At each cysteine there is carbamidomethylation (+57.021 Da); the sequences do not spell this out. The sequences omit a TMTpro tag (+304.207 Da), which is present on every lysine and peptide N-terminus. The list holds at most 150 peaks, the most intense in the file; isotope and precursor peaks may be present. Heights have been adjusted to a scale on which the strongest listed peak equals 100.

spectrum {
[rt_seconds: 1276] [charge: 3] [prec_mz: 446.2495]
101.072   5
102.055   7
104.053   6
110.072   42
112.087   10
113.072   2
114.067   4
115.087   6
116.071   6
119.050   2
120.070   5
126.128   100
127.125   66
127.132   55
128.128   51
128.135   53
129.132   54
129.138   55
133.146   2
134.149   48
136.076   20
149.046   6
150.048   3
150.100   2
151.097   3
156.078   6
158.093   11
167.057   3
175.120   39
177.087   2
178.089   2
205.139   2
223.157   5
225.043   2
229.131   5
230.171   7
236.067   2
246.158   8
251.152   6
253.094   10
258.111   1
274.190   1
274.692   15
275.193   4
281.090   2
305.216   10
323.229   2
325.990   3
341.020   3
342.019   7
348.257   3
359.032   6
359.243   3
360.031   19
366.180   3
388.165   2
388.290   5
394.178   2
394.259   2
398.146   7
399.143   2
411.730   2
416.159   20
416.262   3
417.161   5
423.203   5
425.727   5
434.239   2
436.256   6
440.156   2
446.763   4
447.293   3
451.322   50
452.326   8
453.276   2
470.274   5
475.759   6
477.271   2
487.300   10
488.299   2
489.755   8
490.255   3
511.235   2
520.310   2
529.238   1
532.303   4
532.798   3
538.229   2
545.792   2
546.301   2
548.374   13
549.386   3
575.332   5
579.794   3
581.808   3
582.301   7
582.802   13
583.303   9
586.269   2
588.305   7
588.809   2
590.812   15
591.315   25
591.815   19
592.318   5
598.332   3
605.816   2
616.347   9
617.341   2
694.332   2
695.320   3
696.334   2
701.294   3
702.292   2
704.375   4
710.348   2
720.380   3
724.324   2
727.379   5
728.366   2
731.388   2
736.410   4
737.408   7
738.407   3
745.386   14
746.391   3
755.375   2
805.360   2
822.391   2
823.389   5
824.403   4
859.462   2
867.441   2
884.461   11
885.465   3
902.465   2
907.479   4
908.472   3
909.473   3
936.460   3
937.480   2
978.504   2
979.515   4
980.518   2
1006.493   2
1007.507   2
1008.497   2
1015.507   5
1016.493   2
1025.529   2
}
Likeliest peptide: MREEQLAR - very high
Modifications: only the fixed ones; Molecular formula: C49[13C]7H98N16[15N]2O17S; Matched intensity: 54%; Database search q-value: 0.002; Source protein: MAP7 domain-containing protein 1 (Map7d1, A2AJI0); Position in protein: 637-644; Observed mass: 1335.727 Da
Peaks accounted for:
101.072 immonium Q
102.055 immonium E
104.053 immonium M
112.087 immonium R-NH3
126.128 reporter ion
127.125 reporter ion
127.132 reporter ion
128.128 reporter ion
128.135 reporter ion
129.132 reporter ion
129.138 reporter ion
133.146 reporter ion
134.149 reporter ion
158.093 y1-NH3
175.120 y1
229.131 y2-NH3
246.158 y2
305.216 whole tag
359.243 y3
425.727 b4++
436.256 b1
470.274 y4-NH3
487.300 y4
489.755 b5++
490.255 b5++ M+1
546.301 b6++
575.332 b2-NH3
598.332 y5-H2O
616.347 y5
704.375 b3-NH3
727.379 y6-H2O
728.366 y6-NH3
745.386 y6
746.391 y6 M+1
884.461 y7-NH3
885.465 y7-NH3 M+1
978.504 b5

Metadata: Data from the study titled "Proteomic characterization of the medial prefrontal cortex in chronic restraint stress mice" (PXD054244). Sample origin: Mus musculus. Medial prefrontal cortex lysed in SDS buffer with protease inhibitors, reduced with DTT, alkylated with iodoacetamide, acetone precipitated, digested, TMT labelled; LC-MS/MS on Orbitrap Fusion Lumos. Cleavage enzyme: trypsin. Analysis was carried out on Orbitrap Fusion Lumos.